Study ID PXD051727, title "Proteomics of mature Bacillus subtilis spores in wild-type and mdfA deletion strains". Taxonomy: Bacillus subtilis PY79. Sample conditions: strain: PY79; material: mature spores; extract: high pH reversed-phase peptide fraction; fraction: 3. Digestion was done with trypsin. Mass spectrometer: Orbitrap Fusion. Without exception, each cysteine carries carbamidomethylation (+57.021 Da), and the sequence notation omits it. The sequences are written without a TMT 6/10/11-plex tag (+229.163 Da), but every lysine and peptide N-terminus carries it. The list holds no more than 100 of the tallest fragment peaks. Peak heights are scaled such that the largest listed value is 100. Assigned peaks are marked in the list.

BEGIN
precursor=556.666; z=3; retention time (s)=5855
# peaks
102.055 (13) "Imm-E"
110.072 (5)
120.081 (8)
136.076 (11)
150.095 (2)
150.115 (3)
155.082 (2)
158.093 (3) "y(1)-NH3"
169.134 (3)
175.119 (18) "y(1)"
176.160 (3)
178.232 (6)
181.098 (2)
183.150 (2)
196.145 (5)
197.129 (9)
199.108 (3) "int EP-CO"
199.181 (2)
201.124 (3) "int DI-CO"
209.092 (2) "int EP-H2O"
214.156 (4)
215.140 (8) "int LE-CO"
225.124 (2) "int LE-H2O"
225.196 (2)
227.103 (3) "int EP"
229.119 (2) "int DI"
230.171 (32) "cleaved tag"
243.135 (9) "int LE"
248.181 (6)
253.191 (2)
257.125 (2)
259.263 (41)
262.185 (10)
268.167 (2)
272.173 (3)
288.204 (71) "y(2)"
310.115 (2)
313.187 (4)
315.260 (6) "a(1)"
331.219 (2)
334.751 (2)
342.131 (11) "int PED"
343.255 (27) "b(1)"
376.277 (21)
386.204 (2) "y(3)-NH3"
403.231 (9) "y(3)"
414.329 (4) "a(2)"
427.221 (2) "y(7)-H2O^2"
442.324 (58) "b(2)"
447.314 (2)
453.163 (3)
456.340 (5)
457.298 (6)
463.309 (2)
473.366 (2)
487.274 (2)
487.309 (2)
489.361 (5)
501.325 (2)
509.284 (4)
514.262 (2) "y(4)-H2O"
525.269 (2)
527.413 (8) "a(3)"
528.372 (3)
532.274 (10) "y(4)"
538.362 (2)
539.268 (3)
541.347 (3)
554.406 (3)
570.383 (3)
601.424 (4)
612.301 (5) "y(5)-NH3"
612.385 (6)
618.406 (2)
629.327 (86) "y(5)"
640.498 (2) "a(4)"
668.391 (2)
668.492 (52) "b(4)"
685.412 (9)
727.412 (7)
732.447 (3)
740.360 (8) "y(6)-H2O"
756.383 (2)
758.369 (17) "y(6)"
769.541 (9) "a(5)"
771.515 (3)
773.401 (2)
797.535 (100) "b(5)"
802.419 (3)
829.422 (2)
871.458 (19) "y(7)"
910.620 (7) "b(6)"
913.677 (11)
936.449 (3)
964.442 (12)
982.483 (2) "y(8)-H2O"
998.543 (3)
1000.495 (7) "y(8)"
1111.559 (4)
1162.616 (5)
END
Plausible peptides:
#1 LVILEIEPEDIR: 99%
Mods: only the fixed ones | Molecular formula: C73[13C]4H131N16[15N]O23 | Share of listed intensity explained: 67% | Bonds covered: 10 of 11 | Protein match: General stress protein 26 (ydaG, P80238) | Residues: 115-126 | Organism: Bacillus subtilis | Observed mass: 1666.976 Da | Termini: one end was not made by the enzyme | Residues the ladder does not order: none